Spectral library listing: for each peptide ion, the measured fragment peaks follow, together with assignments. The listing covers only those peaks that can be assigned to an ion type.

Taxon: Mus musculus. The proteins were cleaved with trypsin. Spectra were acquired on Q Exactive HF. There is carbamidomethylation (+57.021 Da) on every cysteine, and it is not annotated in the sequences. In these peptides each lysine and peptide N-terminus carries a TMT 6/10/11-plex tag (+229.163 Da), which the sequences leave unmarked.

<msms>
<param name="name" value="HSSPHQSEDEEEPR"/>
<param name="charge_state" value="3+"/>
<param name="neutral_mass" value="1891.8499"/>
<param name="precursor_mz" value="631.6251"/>
<m_z>272.172 541.294 110.072 523.283 207.125 367.230 255.146 990.405 175.119 230.171 454.262 262.145 659.300 310.672 513.300 775.407 235.119 1101.436 774.330 388.207 747.413 339.234 1118.459 401.215 530.258 101.072 112.087 452.237 271.151 102.056 245.077 158.093 903.369 184.118 374.120 227.634 1100.450 254.162 319.676 436.252 259.093 332.109 1255.521 356.110 266.125</m_z>
<i>1000 739 461 373 333 319 306 289 248 241 229 210 208 166 166 146 139 135 122 121 109 97 95 90 86 84 81 78 73 73 68 66 64 55 52 51 49 44 30 30 30 28 28 25 25</i>
<annotation>"y2" "b3" "imm H" "b3-18" "PH-28 internal" "b1" "y2-17" "y8" "y1" "tag ion" "b2" "b3-18^2" "y5" "b4-18^2" "a3" "b5" "PH internal" "y9-17" "y6" "b5^2" "a5" "a1" "y9" "y3" "y4" "imm Q" "imm R-17" "b6^2" "b3^2" "imm E" "ED internal" "y1-17" "y7" "b1^2" "EDE internal" "b2^2" "y9-18" "y2-18" "b4^2" "b2-18" "EE internal" "SED internal" "y10" "EDE-18 internal" "HQ internal"</annotation>
</msms>
Match confidence: confident

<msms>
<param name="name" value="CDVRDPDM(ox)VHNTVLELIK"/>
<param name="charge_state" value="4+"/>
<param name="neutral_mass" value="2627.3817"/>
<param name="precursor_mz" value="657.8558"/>
<m_z>505.228 376.276 110.072 489.361 544.257 230.170 602.445 731.488 844.572 617.774 438.216 667.309 528.909 243.134 735.839 252.109 215.139 713.477 535.255 390.200 562.592 875.426 371.204 490.894 1087.505 858.401 216.098 793.363 792.860 102.056</m_z>
<i>1000 803 792 544 371 341 313 243 222 220 202 178 138 97 95 94 79 78 69 64 64 56 56 55 53 47 44 42 35 34</i>
<annotation>"b2" "y1" "imm H" "y2" "b7^2" "tag ion" "y3" "y4" "y5" "b8^2" "b5^2" "b9^2" "b11^3" "LE internal" "b10^2" "HN internal" "LE-28 internal" "y4-18" "b7-18^2" "b1" "b12^3" "b5" "DVR internal" "b10^3" "b7" "b5-17" "NT internal" "b11^2 iso1" "b11^2" "imm E"</annotation>
</msms>
Match confidence: confident

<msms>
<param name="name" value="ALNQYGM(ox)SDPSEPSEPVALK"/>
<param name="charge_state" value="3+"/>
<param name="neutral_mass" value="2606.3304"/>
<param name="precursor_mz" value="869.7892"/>
<m_z>756.520 376.276 560.398 230.171 656.394 489.361 167.082 296.124 1161.576 819.458 876.480 1069.648 528.335 314.135 169.134 414.292 185.092 301.208 136.076 791.463 659.467 628.399 1225.572 157.098 268.166 197.129 217.082 273.213 102.056 199.072 959.517 205.065 885.562 972.600 209.093 227.103 378.763 500.340 386.297 1023.517 859.452 411.188 407.124</m_z>
<i>1000 860 782 740 659 480 474 421 385 354 320 319 318 283 273 254 246 237 236 209 188 181 174 157 149 138 101 100 99 84 78 71 69 68 60 56 55 55 50 48 48 47 44</i>
<annotation>"y5" "y1" "y3" "tag ion" "b4" "y2" "PS-18 internal" "PSE-18 internal" "b9-64" "b5" "b6" "y8" "b3" "PSE internal" "PV-28 internal" "b2" "PS internal" "b1" "imm Y" "a5" "y4" "a4" "b9" "PS-28 internal" "PVA internal" "PV internal" "SE internal" "a1" "imm E" "SE-18 internal" "b7-64" "GM(ox) internal" "y6" "y7" "EP-18 internal" "EP internal" "y5^2" "a3" "a2" "b7" "b6-17" "PSEP internal" "GM(ox)SD internal"</annotation>
</msms>
Match confidence: confident